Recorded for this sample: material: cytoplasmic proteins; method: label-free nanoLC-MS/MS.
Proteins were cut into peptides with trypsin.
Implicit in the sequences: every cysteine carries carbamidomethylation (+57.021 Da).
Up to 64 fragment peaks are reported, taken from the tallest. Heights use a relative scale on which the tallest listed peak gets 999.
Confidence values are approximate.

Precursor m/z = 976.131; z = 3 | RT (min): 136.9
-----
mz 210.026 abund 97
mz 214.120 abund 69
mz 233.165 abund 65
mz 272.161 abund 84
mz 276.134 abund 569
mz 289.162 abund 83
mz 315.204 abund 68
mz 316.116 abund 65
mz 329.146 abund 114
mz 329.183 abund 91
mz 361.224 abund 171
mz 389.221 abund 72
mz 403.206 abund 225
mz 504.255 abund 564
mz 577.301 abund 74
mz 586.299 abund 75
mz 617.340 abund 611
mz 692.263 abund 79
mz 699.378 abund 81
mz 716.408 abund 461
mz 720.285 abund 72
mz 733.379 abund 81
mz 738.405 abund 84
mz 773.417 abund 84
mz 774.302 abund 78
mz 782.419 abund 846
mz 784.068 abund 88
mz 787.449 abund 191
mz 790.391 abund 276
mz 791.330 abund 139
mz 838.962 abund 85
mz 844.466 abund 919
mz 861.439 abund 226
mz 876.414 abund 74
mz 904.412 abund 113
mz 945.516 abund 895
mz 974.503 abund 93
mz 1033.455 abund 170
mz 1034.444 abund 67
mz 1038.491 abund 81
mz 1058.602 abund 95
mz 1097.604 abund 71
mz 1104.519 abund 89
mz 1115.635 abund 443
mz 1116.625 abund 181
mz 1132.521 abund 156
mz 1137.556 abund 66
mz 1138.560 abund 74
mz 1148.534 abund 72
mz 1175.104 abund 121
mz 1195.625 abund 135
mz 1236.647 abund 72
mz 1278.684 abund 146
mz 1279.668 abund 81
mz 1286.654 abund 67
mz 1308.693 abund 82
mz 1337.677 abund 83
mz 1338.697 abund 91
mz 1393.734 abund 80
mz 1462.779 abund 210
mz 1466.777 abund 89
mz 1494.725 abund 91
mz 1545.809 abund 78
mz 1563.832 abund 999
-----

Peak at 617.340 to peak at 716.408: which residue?
Observed difference: 99.068. Matching residue: valine (V). Residue mass: 99.068.

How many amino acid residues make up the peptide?
27 amino acid residues.

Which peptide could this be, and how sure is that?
{"VNDFDEAIEVANDTDYGLTGAVITNNR": "high, 99%"}

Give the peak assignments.
y2	289.16
y3	403.21
y4	504.26
y5	617.34
y6	716.41
y7	787.45
y8	844.47
y9	945.52
y10	1058.60
y11	1115.64
y12	1278.68
b2	214.12
b3	329.15
b6	720.29
b7	791.33
b8	904.41
b9	1033.46
b10	1132.52
y6-17	699.38
y11-18	1097.60
b7-17	774.30
a8	876.41
a10	1104.52
int(GLT)	272.16
int(DEA)	316.12
int(ITN)	329.18

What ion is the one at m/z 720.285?
The ion b6 accounts for m/z 720.285: the first 6 residues (VNDFDE), charge 1+.

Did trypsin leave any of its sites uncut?
The peptide contains none.

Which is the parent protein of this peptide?
1-pyrroline-5-carboxylate dehydrogenase (rocA, P63939), residues 426 to 452.